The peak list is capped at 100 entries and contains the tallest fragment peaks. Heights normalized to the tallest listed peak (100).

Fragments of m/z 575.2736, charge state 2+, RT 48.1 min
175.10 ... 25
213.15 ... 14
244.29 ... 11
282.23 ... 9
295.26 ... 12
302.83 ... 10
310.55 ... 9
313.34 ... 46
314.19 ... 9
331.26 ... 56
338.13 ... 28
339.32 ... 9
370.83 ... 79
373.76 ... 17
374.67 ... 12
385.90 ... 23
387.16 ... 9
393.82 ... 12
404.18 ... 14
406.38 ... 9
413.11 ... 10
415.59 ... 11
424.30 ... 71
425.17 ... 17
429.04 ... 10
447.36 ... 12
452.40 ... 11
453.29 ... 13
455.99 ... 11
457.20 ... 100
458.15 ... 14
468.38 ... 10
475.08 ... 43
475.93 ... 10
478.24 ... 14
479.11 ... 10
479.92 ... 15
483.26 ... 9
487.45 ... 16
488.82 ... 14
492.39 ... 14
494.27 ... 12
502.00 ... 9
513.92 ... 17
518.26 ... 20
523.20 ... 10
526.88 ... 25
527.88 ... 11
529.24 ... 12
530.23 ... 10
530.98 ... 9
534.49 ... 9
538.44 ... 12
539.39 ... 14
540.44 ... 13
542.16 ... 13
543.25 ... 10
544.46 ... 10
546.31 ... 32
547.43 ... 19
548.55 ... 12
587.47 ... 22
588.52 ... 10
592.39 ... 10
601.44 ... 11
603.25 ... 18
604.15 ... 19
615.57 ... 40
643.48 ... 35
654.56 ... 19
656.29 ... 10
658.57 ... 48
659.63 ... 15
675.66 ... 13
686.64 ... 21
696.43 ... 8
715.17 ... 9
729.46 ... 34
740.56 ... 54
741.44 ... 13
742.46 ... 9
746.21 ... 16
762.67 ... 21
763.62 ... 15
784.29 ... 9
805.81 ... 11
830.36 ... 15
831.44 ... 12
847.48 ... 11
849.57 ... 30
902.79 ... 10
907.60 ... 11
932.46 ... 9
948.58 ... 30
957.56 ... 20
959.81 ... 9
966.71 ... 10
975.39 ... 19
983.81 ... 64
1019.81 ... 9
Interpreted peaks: b4-H2O at 457.20; y8²⁺ at 424.30; y2 at 331.26; y2-H2O at 313.34; b4 at 475.08; b5 at 546.31; y1 at 175.10; b9 at 975.39; y5 at 604.15; b6 at 603.25; y7 at 746.21; b3 at 404.18; b4-H2O+i at 458.15; y8 at 847.48; b4+i at 475.93
Proposed peptide: (ac)-METAAGSERR, probability 99%
Chemical formula: C44H76N16O18S | Calculated mass: 1148.5244 Da | Backbone bonds with an ion: 7 of 9 | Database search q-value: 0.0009 | From protein: Transmembrane protein 163 (TMEM163, A6QQX9) | Residues: 1-10 | Residues whose order the peaks leave open: M1-E2, S7-E8

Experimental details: The sample was taken from Bos taurus. Sample details: material: brain cortex; health: healthy; treatment: aged (16-24 years). For digestion, trypsin was used. The mass spectrometer used was LTQ Orbitrap, with CID as the fragmentation method. Fragment masses are of low resolution, good to about 0.5 m/z.